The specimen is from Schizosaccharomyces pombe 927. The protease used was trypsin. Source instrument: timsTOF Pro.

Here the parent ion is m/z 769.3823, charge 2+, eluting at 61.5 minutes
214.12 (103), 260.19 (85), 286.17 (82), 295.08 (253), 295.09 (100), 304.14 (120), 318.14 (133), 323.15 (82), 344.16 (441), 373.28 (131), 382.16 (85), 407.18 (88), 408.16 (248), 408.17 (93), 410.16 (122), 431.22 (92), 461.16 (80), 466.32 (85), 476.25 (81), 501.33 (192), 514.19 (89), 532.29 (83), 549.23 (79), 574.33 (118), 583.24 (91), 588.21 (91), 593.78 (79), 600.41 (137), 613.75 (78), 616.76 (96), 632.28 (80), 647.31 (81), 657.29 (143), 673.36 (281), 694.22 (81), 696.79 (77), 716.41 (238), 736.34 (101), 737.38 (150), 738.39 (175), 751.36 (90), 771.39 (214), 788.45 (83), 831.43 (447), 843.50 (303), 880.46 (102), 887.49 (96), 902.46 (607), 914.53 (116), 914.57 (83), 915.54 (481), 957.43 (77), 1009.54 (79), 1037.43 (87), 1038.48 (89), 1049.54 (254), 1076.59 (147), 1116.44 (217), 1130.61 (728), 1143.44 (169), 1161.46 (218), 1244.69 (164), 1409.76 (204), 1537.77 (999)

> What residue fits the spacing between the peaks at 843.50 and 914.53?
They sit 71.03 apart, and that matches alanine (A) (residue mass 71.04).

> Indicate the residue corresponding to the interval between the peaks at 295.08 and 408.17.
The residue mass of leucine or isoleucine (L/I) is 113.08, which matches the gap of 113.09.

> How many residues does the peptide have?
13 residues in total.

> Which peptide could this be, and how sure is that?
  M[Oxidation]M[Oxidation]LSEAENVQILK: 99%

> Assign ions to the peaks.
y3 (373.28), y4 (501.33), y5 (600.41), y7 (843.50), y8 (914.53), y10 (1130.61), b2 (295.08), b3 (408.17), b9 (1037.43), b3-CH4SO (344.16), p-CH4SO++ (737.38), p (1537.77)